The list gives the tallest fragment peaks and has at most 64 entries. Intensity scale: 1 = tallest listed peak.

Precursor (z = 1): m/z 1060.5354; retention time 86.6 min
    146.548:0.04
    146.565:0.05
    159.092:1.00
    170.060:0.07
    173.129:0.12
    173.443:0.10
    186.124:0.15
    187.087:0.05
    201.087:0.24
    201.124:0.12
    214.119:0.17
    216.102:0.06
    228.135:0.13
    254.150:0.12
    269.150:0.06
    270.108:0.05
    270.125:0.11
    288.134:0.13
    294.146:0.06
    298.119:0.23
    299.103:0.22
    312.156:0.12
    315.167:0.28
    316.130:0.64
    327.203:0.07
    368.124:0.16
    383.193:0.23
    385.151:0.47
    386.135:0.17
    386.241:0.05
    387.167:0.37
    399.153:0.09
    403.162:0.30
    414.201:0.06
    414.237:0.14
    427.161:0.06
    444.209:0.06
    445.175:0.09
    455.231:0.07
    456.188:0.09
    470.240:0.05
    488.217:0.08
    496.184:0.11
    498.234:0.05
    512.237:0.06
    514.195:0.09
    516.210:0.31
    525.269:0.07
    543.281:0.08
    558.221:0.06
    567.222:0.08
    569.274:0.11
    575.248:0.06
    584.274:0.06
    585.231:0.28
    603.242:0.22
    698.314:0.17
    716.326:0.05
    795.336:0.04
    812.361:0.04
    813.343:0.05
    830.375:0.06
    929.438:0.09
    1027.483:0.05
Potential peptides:
1. AEWESINVL - near certain, 99%
Elemental formula: C48H73N11O16; Theoretical neutral mass: 1059.5237 Da; Error: +4.2 ppm; Intensity explained: 49%; Backbone bonds with an ion: 7 of 8; Taxon: Homo sapiens
Peak labels:
    146.548:0.04 ?
    146.565:0.05 ?
    159.092:1.00 immonium W
    170.060:0.07 ?
    173.129:0.12 ?
    173.443:0.10 ?
    186.124:0.15 ?
    187.087:0.05 ?
    201.087:0.24 b2
    201.124:0.12 ?
    214.119:0.17 ?
    216.102:0.06 ?
    228.135:0.13 ?
    254.150:0.12 ?
    269.150:0.06 ?
    270.108:0.05 ?
    270.125:0.11 ?
    288.134:0.13 ?
    294.146:0.06 ?
    298.119:0.23 ?
    299.103:0.22 ?
    312.156:0.12 ?
    315.167:0.28 internal-SIN
    316.130:0.64 ?
    327.203:0.07 y3-H2O
    368.124:0.16 ?
    383.193:0.23 ?
    385.151:0.47 internal-WES-H2O
    386.135:0.17 ?
    386.241:0.05 ?
    387.167:0.37 b3
    399.153:0.09 ?
    403.162:0.30 internal-WES
    414.201:0.06 ?
    414.237:0.14 internal-SINV
    427.161:0.06 internal-EWE-H2O
    444.209:0.06 internal-ESIN
    445.175:0.09 internal-EWE
    455.231:0.07 ?
    456.188:0.09 ?
    470.240:0.05 ?
    488.217:0.08 a4
    496.184:0.11 ?
    498.234:0.05 ?
    512.237:0.06 ?
    514.195:0.09 ?
    516.210:0.31 b4
    525.269:0.07 ?
    543.281:0.08 ?
    558.221:0.06 ?
    567.222:0.08 ?
    569.274:0.11 ?
    575.248:0.06 a5
    584.274:0.06 ?
    585.231:0.28 b5-H2O
    603.242:0.22 b5
    698.314:0.17 b6-H2O
    716.326:0.05 b6
    795.336:0.04 ?
    812.361:0.04 b7-H2O
    813.343:0.05 b7-NH3
    830.375:0.06 b7
    929.438:0.09 b8
    1027.483:0.05 ?

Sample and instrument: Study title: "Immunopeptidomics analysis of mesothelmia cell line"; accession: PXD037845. The biological material was derived from Homo sapiens. Peptides analyzed as is, no protease digest. Source instrument: Orbitrap Fusion.